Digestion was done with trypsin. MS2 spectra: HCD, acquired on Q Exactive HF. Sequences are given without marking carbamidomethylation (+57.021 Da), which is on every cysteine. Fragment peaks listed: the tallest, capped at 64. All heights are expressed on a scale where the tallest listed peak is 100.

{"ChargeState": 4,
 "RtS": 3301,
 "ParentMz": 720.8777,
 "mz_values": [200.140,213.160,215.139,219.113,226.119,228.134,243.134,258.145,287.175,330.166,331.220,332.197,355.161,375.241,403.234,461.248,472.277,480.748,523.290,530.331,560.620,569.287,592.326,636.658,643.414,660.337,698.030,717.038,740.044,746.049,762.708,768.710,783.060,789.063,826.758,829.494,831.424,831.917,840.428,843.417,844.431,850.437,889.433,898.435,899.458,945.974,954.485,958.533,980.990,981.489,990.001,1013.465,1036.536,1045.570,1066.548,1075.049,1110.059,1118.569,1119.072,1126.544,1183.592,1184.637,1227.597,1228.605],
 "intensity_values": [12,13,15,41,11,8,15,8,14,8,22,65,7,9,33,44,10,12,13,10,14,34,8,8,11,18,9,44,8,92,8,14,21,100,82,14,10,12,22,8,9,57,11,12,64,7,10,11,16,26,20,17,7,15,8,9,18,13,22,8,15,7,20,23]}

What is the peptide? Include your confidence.
1) AIFALESGIAIDTGRLDTDNTLFDRR: 99%

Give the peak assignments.
  331.220 y2 +RR
  461.248 y7++
  569.287 y9++ +TD
  840.428 y14++
  560.620 y14+++
  954.485 y16++ +ID
  636.658 y16+++
  990.001 y17++ +A
  660.337 y17+++
  698.030 y18+++ +I
  1075.049 y19++ +G
  717.038 y19+++
  1118.569 y20++ +S
  746.049 y20+++
  789.063 y21+++ +E
  826.758 y22+++ +L
  850.437 y23+++ +A
  899.458 y24+++ +F
  332.197 b3 +AIF
  403.234 b4 +A
  831.424 y14-H2O++
  831.917 y14-NH3++
  889.433 y15-NH3++
  945.974 y16-NH3++
  980.990 y17-H2O++
  981.489 y17-NH3++
  1066.548 y19-NH3++
  1110.059 y20-NH3++
  375.241 a4
  215.139 internal-TL
  219.113 internal-FA
  243.134 internal-LE
  258.145 internal-SGI
  330.166 internal-LES
  1119.072 y20++ M+1

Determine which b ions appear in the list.
b3 and b4.

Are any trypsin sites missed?
The number of missed sites is 2: after R15 and R25.

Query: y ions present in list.
y2, y7, y9, y14, y16, y17, y18, y19, y20, y21, y22, y23 and y24.

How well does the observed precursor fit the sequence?
With a calculated m/z of 720.8767, the error comes to +1.4 ppm.